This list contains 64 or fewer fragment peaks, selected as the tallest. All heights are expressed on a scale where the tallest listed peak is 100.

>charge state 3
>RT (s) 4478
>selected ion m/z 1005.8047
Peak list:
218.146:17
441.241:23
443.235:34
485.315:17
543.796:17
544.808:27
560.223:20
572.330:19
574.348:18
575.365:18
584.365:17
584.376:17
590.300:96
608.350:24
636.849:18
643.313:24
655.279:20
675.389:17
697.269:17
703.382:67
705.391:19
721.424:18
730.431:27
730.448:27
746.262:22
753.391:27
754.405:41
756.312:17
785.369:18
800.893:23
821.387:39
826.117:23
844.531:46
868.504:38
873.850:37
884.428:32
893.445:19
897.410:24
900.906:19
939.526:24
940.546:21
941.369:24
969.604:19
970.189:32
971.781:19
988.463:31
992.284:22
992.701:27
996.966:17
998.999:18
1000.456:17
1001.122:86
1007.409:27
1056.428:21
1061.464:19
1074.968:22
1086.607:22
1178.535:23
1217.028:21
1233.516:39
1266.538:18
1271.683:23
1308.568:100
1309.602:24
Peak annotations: 868.504 (y8) | 884.428 (b8) | 753.391 (y14++) | 939.526 (y9) | 643.313 (b6-NH3) | 1271.683 (y12) | 1178.535 (y21++) | 1086.607 (y10) | 721.424 (y7) | 485.315 (y5) | 584.376 (y6) | 218.146 (y2)
Peptide call: NTLSLMHSC[Carbamidomethyl]GMYDFSGQFAFHVGLPAK 0.90
Modified residues: carbamidomethylation on C9
Cleavages seen: 11 of 26

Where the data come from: Derived from Homo sapiens. Sample details: material: esophagogastric junction tissue. Digestion protease: trypsin. The mass spectrometer was autoflex.